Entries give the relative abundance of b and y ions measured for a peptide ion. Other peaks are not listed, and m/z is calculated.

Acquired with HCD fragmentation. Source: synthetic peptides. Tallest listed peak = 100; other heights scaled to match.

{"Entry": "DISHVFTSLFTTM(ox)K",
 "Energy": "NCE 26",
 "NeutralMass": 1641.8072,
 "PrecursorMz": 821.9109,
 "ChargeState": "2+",
 "mz": [147.1128, 229.1183, 294.1482, 316.1503, 395.1959, 453.2092, 496.2436, 552.2776, 574.2928, 624.8166, 643.3120, 664.3394, 699.3461, 707.8554, 756.3961, 764.3974, 800.3937, 843.4280, 887.4258, 944.4758, 1000.5098, 1091.5442, 1147.5782, 1190.6125, 1248.6259, 1327.6715, 1349.6736, 1414.7035],
 "intensity": [6.4, 4.8, 16.1, 2.6, 17.9, 66.8, 23.2, 98.0, 1.7, 2.2, 18.5, 50.9, 31.3, 62.9, 7.1, 11.8, 15.4, 17.7, 5.2, 31.0, 8.6, 100.0, 15.9, 38.8, 5.6, 4.2, 2.6, 4.8],
 "ann": ["y1", "b2", "y2", "b3", "y3", "b4", "y4", "b5", "b10 2+", "b11 2+", "y5", "y11 2+", "b6", "y12 2+", "y6", "y13 2+", "b7", "y7", "b8", "y8", "b9", "y9", "b10", "y10", "b11", "y11", "b12", "y12"]}

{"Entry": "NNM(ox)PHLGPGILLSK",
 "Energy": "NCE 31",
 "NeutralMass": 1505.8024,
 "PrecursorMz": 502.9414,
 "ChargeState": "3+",
 "mz": [147.1128, 229.0931, 230.6601, 234.1448, 287.2021, 305.6237, 347.2289, 364.2393, 376.1285, 392.7500, 449.2920, 460.3130, 517.8215, 524.2557, 566.3478, 573.3970, 610.2402, 630.4185, 639.8655, 696.8870, 727.4713, 780.3458, 784.4927, 897.5768, 1034.6357, 1047.5040, 1131.6885],
 "intensity": [29.1, 21.0, 6.5, 52.3, 2.4, 2.3, 36.0, 56.2, 11.1, 8.2, 2.9, 41.9, 67.9, 1.7, 100.0, 10.1, 7.8, 30.9, 36.3, 35.2, 39.3, 2.2, 74.0, 48.0, 9.4, 2.4, 9.2],
 "ann": ["y1", "b2", "y4 2+", "y2", "y5 2+", "b5 2+", "y3", "y7 2+", "b3", "y8 2+", "y9 2+", "y4", "y10 2+", "b10 2+", "y11 2+", "y5", "b5", "y6", "y12 2+", "y13 2+", "y7", "b7", "y8", "y9", "y10", "b10", "y11"]}

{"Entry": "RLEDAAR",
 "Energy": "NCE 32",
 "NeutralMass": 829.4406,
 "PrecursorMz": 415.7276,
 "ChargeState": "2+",
 "mz": [175.1190, 317.1932, 432.2201, 514.2620, 561.2627, 585.2991, 656.3362, 674.3468],
 "intensity": [100.0, 25.7, 5.8, 19.0, 8.8, 10.2, 10.2, 13.7],
 "ann": ["y1", "y3", "y4", "b4", "y5", "b5", "b6", "y6"]}

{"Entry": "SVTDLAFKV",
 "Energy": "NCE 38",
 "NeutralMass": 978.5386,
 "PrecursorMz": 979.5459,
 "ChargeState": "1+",
 "mz": [187.1077, 246.1812, 288.1554, 393.2496, 403.1823, 464.2867, 516.2664],
 "intensity": [100.0, 41.8, 19.1, 9.9, 62.8, 5.8, 14.0],
 "ann": ["b2", "y2", "b3", "y3", "b4", "y4", "b5"]}